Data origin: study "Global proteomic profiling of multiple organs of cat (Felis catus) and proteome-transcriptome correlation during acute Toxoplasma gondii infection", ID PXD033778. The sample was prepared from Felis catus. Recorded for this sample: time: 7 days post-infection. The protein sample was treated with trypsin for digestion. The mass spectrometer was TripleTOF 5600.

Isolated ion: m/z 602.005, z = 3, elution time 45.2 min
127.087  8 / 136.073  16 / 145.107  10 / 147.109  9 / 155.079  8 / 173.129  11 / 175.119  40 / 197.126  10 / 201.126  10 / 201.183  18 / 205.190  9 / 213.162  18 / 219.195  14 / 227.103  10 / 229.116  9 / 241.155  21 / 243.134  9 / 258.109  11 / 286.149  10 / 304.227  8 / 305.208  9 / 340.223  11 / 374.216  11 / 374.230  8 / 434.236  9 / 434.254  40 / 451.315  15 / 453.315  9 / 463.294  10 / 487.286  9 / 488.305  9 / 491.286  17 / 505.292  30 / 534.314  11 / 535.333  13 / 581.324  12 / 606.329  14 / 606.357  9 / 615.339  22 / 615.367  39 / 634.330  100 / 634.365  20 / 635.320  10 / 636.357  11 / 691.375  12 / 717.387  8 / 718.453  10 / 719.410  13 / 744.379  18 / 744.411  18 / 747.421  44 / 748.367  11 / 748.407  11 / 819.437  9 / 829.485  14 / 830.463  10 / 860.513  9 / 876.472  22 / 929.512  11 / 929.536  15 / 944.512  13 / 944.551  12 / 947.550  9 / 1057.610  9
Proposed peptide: [iTRAQ8plex]-EAEILSLEGAIAQR
Confidence: very strong, 99%
Modifications: an iTRAQ 8-plex tag on the N-terminus
Elemental formula: C71[13C]7H134N21[15N]O26
Calculated mass: 1803.0045 Da
Bond coverage: 10 of 13
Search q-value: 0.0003
Protein match: RING-type E3 ubiquitin transferase (TRIM56, A0ABI7W8R6)
Protein positions: 318-331
Species: Felis catus
Measured neutral mass: 1802.993 Da
Residues the ladder does not order: G9-I11, A12-Q13
Fragment annotation:
127.087  8 [unassigned] / 136.073  16 [unassigned] / 145.107  10 [unassigned] / 147.109  9 [unassigned] / 155.079  8 [unassigned] / 173.129  11 [unassigned] / 175.119  40 [y1] / 197.126  10 [unassigned] / 201.126  10 [unassigned] / 201.183  18 [unassigned] / 205.190  9 [unassigned] / 213.162  18 [unassigned] / 219.195  14 [unassigned] / 227.103  10 [unassigned] / 229.116  9 [unassigned] / 241.155  21 [unassigned] / 243.134  9 [int(EI)] / 258.109  11 [int(EGA)] / 286.149  10 [y2-NH3] / 304.227  8 [unassigned] / 305.208  9 [unassigned] / 340.223  11 [unassigned] / 374.216  11 [y3] / 374.230  8 [unassigned] / 434.236  9 [unassigned] / 434.254  40 [b1] / 451.315  15 [unassigned] / 453.315  9 [unassigned] / 463.294  10 [unassigned] / 487.286  9 [b2-H2O] / 488.305  9 [unassigned] / 491.286  17 [unassigned] / 505.292  30 [b2] / 534.314  11 [unassigned] / 535.333  13 [unassigned] / 581.324  12 [unassigned] / 606.329  14 [a3] / 606.357  9 [unassigned] / 615.339  22 [unassigned] / 615.367  39 [y6] / 634.330  100 [b3] / 634.365  20 [unassigned] / 635.320  10 [unassigned] / 636.357  11 [unassigned] / 691.375  12 [unassigned] / 717.387  8 [unassigned] / 718.453  10 [unassigned] / 719.410  13 [unassigned] / 744.379  18 [unassigned] / 744.411  18 [y7] / 747.421  44 [b4] / 748.367  11 [unassigned] / 748.407  11 [unassigned] / 819.437  9 [unassigned] / 829.485  14 [unassigned] / 830.463  10 [unassigned] / 860.513  9 [b5] / 876.472  22 [unassigned] / 929.512  11 [unassigned] / 929.536  15 [b6-H2O] / 944.512  13 [y9] / 944.551  12 [unassigned] / 947.550  9 [b6] / 1057.610  9 [y10]